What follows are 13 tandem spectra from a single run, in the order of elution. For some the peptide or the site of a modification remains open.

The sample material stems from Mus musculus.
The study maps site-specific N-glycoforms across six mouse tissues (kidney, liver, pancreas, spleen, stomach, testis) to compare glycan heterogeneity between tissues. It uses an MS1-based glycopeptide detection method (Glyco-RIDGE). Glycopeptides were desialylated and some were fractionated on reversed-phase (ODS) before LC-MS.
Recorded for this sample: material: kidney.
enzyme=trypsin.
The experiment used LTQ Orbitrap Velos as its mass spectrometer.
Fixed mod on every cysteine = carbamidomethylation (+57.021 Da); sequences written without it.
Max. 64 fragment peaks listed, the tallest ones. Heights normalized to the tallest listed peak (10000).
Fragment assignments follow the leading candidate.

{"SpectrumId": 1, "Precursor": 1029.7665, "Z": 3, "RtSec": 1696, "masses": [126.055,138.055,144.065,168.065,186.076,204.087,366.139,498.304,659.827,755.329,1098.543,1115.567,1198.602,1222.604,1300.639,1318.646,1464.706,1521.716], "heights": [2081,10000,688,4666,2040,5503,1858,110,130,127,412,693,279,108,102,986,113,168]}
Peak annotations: {"498.304": "y4+", "755.329": "b7+", "138.055": "ox HexNAc fragment", "144.065": "ox HexNAc fragment", "168.065": "ox HexNAc-2H2O", "186.076": "ox HexNAc-H2O", "204.087": "ox HexNAc", "366.139": "ox HexHexNAc", "659.827": "Y1++", "1115.567": "Y0+", "1318.646": "Y1+", "1464.706": "Y1+Fuc+", "1521.716": "Y2+"}
First choice: STEVSN[+1971.7189]HTLK
Probability: 0.90
Share of listed intensity explained: 90%; From protein: Angiotensin-converting enzyme (Ace, P09470)

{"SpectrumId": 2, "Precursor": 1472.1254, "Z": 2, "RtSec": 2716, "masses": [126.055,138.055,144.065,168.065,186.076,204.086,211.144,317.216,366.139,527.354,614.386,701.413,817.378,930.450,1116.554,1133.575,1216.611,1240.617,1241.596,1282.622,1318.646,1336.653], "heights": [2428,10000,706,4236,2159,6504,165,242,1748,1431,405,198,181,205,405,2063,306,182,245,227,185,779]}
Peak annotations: {"317.216": "y3+ +LGK", "527.354": "y5+ +PL", "614.386": "y6+ +S", "701.413": "y7+ +S", "817.378": "b9+", "930.450": "b10+ +L", "138.055": "ox HexNAc fragment", "144.065": "ox HexNAc fragment", "168.065": "ox HexNAc-2H2O", "186.076": "ox HexNAc-H2O", "204.086": "ox HexNAc", "366.139": "ox HexHexNAc", "1133.575": "Y0+", "1336.653": "Y1+", "211.144": "int(PL)"}
First choice: NGSSSSSPLLGK, glycosylated (about 1810 Da of glycan, composition uncertain)
Probability: 0.90

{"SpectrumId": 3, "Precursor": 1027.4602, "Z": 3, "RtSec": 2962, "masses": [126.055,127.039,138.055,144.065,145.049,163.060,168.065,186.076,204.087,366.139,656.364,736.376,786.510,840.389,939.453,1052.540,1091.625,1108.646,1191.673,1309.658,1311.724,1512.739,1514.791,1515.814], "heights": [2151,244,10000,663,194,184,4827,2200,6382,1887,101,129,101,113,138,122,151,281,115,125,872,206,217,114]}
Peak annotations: {"786.510": "y8+", "736.376": "b8+", "138.055": "ox HexNAc fragment", "144.065": "ox HexNAc fragment", "168.065": "ox HexNAc-2H2O", "186.076": "ox HexNAc-H2O", "204.087": "ox HexNAc", "366.139": "ox HexHexNAc", "656.364": "Y1++", "1108.646": "Y0+", "1311.724": "Y1+", "1514.791": "Y2+"}
First choice: ANHSGAVVLLK plus an N-glycan near 1972 Da; its composition is open
Probability: 0.90

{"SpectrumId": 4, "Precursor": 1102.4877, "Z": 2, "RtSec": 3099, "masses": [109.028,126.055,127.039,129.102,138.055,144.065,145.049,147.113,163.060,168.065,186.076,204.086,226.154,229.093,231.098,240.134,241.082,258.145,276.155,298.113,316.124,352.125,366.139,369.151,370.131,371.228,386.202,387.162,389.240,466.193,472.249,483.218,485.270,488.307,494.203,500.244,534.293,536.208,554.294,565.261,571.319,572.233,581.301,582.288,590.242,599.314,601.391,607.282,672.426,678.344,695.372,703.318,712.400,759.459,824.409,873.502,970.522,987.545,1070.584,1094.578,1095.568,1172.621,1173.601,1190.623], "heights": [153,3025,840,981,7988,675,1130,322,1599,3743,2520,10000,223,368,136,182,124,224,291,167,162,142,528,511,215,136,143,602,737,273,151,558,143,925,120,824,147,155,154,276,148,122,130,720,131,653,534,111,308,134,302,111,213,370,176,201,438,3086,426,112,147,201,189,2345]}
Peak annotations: {"147.113": "y1+ +K", "276.155": "y2+ +E", "389.240": "y3+ +L", "488.307": "y4+ +V", "601.391": "y5+ +L", "672.426": "y6+ +A", "759.459": "y7+ +S", "873.502": "y8+ +N", "229.093": "b2+ +NN", "316.124": "b3+ +S", "387.162": "b4+ +A", "500.244": "b5+ +L", "599.314": "b6+ +V", "712.400": "b7+ +L", "129.102": "y1-H2O+", "258.145": "y2-H2O+", "371.228": "y3-H2O+", "298.113": "b3-H2O+", "369.151": "b4-H2O+", "370.131": "b4-NH3+", "483.218": "b5-NH3+", "581.301": "b6-H2O+", "582.288": "b6-NH3+", "695.372": "b7-NH3+", "824.409": "b8-NH3+", "472.249": "a5+", "571.319": "a6+", "138.055": "ox HexNAc fragment", "144.065": "ox HexNAc fragment", "168.065": "ox HexNAc-2H2O", "186.076": "ox HexNAc-H2O", "204.086": "ox HexNAc", "366.139": "ox HexHexNAc", "987.545": "Y0+", "1190.623": "Y1+", "386.202": "int(NSAL)"}
First choice: N[+1216.4229]NSALVLEK
Probability: 0.90
Share of listed intensity explained: 79%; From protein: Transmembrane and immunoglobulin domain-containing protein 1 (Tmigd1, Q9D7L8)

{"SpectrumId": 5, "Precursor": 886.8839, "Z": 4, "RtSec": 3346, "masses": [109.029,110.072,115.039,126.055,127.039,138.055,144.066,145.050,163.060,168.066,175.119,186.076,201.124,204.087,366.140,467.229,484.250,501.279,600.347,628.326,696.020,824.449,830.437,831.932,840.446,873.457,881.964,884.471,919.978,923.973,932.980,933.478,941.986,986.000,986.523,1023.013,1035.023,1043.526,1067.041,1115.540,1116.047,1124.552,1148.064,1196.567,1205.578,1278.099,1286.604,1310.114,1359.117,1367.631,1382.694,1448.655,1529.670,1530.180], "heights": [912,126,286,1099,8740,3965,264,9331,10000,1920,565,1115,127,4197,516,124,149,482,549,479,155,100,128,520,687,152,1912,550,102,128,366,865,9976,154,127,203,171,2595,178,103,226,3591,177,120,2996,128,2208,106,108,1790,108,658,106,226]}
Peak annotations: {"175.119": "y1+ +R", "501.279": "y5+", "600.347": "y6+ +V", "830.437": "y8+ +TE", "467.229": "b4+", "484.250": "y5-NH3+", "201.124": "a2+", "138.055": "ox HexNAc fragment", "144.066": "ox HexNAc fragment", "168.066": "ox HexNAc-2H2O", "186.076": "ox HexNAc-H2O", "204.087": "ox HexNAc", "366.140": "ox HexHexNAc", "628.326": "Y1+++", "696.020": "Y2+++", "840.446": "Y0++", "941.986": "Y1++", "1043.526": "Y2++", "1124.552": "Y3++", "1205.578": "Y4++", "1286.604": "Y5++", "110.072": "immonium H"}
First choice: DLTHLN[+1864.6342]RTEVPASAR
Probability: 0.90
Share of listed intensity explained: 48%; From protein: Meprin A subunit alpha (Mep1a, P28825)

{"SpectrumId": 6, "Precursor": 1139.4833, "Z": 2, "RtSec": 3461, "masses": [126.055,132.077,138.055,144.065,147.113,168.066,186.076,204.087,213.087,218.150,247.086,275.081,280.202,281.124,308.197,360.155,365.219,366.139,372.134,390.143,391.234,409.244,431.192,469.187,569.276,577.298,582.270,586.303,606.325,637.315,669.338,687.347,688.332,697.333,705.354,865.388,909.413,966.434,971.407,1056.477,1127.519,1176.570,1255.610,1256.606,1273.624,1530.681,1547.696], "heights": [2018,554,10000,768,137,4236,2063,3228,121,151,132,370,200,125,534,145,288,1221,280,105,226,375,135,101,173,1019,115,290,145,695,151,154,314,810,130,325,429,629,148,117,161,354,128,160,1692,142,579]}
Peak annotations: {"147.113": "y1+ +K", "218.150": "y2+ +A", "365.219": "y3+ +F", "577.298": "y5+ +PD", "705.354": "y6+ +Q", "865.388": "y7+ +C", "966.434": "y8+ +T", "1176.570": "y10+ +PI", "1273.624": "y11+ +P", "637.315": "y11++", "275.081": "b2+ +NC", "372.134": "b3+ +P", "469.187": "b4+ +P", "582.270": "b5+ +I", "971.407": "b8+ +TCQ", "687.347": "y6-H2O+", "688.332": "y6-NH3+", "1255.610": "y11-H2O+", "1256.606": "y11-NH3+", "247.086": "a2+", "138.055": "ox HexNAc fragment", "144.065": "ox HexNAc fragment", "168.066": "ox HexNAc-2H2O", "186.076": "ox HexNAc-H2O", "204.087": "ox HexNAc", "366.139": "ox HexHexNAc", "1547.696": "Y0+", "213.087": "int(PD)", "308.197": "int(PPI)", "360.155": "int(PDF)", "390.143": "int(TCQ)", "409.244": "int(PPIT)", "431.192": "int(PDFA)", "569.276": "int(PPITC)", "697.333": "int(PPITCQ)"}
First choice: NCPPIT[+730.2644]CQPDFAK
Probability: 0.90
Share of listed intensity explained: 87%; From protein: Low-density lipoprotein receptor-related protein 2 (Lrp2, A2ARV4)

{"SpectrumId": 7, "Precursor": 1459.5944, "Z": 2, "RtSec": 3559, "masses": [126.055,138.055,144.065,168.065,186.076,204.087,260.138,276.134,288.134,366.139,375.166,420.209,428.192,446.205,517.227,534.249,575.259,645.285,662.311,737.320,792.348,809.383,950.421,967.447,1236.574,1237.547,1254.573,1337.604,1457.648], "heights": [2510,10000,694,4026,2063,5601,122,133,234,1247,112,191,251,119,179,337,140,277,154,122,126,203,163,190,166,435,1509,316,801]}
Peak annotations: {"420.209": "y4+", "534.249": "y5+ +N", "662.311": "y6+ +Q", "809.383": "y7+ +F", "967.447": "y9+ +SA", "288.134": "b2+ +TW", "375.166": "b3+ +S", "446.205": "b4+ +A", "517.227": "y5-NH3+", "645.285": "y6-NH3+", "792.348": "y7-NH3+", "950.421": "y9-NH3+", "428.192": "b4-H2O+", "575.259": "b5-H2O+", "260.138": "a2+", "138.055": "ox HexNAc fragment", "144.065": "ox HexNAc fragment", "168.065": "ox HexNAc-2H2O", "186.076": "ox HexNAc-H2O", "204.087": "ox HexNAc", "366.139": "ox HexHexNAc", "1254.573": "Y0+", "1457.648": "Y1+", "276.134": "int(FQ)"}
First choice: TWSAFQN[+1663.6082]GTDK
Probability: 0.90
Share of listed intensity explained: 89%; From protein: Low-density lipoprotein receptor-related protein 2 (Lrp2, A2ARV4)

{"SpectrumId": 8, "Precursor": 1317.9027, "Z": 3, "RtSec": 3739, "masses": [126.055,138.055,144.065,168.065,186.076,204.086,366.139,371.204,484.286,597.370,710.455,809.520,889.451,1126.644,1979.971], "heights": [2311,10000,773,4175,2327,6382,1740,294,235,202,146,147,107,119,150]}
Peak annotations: -
First choice: unassigned

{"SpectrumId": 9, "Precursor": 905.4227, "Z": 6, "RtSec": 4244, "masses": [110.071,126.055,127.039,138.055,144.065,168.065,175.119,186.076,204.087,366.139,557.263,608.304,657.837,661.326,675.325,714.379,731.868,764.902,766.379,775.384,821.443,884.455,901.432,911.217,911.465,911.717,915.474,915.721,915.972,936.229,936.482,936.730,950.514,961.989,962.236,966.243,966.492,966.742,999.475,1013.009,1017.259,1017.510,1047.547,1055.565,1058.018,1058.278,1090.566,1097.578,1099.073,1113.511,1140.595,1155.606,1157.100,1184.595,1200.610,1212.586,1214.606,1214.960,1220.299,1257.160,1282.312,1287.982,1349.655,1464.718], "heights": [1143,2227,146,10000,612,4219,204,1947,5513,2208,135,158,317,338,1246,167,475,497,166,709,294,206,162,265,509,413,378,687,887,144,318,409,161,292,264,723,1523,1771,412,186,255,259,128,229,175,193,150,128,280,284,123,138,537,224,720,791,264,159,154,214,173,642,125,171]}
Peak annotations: {"175.119": "y1+ +R", "901.432": "y8+", "608.304": "y11++ +GTR", "657.837": "y12++ +V", "714.379": "y13++ +I", "764.902": "y14++ +T", "821.443": "y15++ +I", "1055.565": "y20++", "1099.073": "y21++ +S", "884.455": "b7+", "999.475": "b8+ +D", "1113.511": "b9+ +N", "557.263": "b9++", "1212.586": "b10+ +V", "1349.655": "b11+ +H", "675.325": "b11++", "731.868": "b12++ +I", "775.384": "b13++ +S", "1090.566": "y21-NH3++", "766.379": "b13-H2O++", "1184.595": "a10+", "138.055": "ox HexNAc fragment", "144.065": "ox HexNAc fragment", "168.065": "ox HexNAc-2H2O", "186.076": "ox HexNAc-H2O", "204.087": "ox HexNAc", "366.139": "ox HexHexNAc", "915.474": "Y0++++", "966.243": "Y1++++", "1220.299": "Y0+++", "1287.982": "Y1+++", "110.071": "immonium H", "915.721": "Y0++++ iso1", "915.972": "Y0++++ iso2", "966.492": "Y1++++ iso1", "966.742": "Y1++++ iso2"}
First choice: IRDQELEDNVHISPNGSIITIVGTRPSNHGAYR carrying about 1769 Da of N-glycan of unsettled composition
Probability: 0.90

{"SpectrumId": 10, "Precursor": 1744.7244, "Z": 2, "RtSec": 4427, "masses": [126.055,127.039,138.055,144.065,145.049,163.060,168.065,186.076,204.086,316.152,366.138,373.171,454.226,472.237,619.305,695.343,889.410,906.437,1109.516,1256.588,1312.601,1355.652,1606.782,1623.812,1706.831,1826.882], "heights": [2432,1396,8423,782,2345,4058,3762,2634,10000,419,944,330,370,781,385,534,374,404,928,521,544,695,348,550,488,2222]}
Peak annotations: {"695.343": "y6+", "906.437": "y8+ +PN", "472.237": "b5+", "889.410": "y8-NH3+", "454.226": "b5-H2O+", "138.055": "ox HexNAc fragment", "144.065": "ox HexNAc fragment", "168.065": "ox HexNAc-2H2O", "186.076": "ox HexNAc-H2O", "204.086": "ox HexNAc", "366.138": "ox HexHexNAc", "1623.812": "Y0+", "1826.882": "Y1+", "316.152": "int(VTD)", "373.171": "int(GVTD)"}
First choice: VGVTDVFPN[+1864.6342]GTQFSR
Probability: 0.90
Share of listed intensity explained: 70%; From protein: Meprin A subunit beta (Mep1b, Q61847)

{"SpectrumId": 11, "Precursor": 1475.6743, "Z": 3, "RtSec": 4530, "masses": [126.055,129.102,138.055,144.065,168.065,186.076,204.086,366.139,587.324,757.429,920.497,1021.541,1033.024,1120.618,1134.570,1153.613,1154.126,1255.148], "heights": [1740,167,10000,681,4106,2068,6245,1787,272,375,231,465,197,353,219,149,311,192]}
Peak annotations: {"587.324": "y6+", "757.429": "y8+ +GI", "920.497": "y9+ +Y", "1021.541": "y10+ +T", "1120.618": "y11+ +V", "1033.024": "y20++", "138.055": "ox HexNAc fragment", "144.065": "ox HexNAc fragment", "168.065": "ox HexNAc-2H2O", "186.076": "ox HexNAc-H2O", "204.086": "ox HexNAc", "366.139": "ox HexHexNAc", "1153.613": "Y0++", "1255.148": "Y1++"}
First choice: IKPNGSNFTNIVTYGIGANGIR, glycosylated (about 2118 Da of glycan, composition uncertain), taking the precursor as the M+1 isotope peak
Probability: 0.90

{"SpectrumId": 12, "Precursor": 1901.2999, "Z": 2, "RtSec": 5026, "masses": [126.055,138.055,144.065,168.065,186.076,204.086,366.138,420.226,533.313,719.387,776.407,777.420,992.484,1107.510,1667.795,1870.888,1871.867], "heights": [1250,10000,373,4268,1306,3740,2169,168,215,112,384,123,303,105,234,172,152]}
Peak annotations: {"420.226": "y3+ +CIK", "533.313": "y4+ +L", "719.387": "y5+ +W", "776.407": "y6+ +G", "992.484": "y8+ +SE", "1107.510": "y9+ +D", "138.055": "ox HexNAc fragment", "144.065": "ox HexNAc fragment", "168.065": "ox HexNAc-2H2O", "186.076": "ox HexNAc-H2O", "204.086": "ox HexNAc", "366.138": "ox HexHexNAc", "1667.795": "Y0+", "1870.888": "Y1+"}
First choice: FSLVNDSEGWLCIK with an N-glycan of about 2134 Da, composition not settled
Probability: 0.90

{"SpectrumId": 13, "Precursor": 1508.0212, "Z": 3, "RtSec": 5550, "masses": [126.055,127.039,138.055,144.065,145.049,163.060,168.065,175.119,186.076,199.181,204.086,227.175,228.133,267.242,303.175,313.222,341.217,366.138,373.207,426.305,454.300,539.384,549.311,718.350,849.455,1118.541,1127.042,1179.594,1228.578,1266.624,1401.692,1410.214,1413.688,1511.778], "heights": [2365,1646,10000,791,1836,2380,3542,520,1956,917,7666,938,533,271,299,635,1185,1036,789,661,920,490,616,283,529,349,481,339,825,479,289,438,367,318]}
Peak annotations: -
First choice: unknown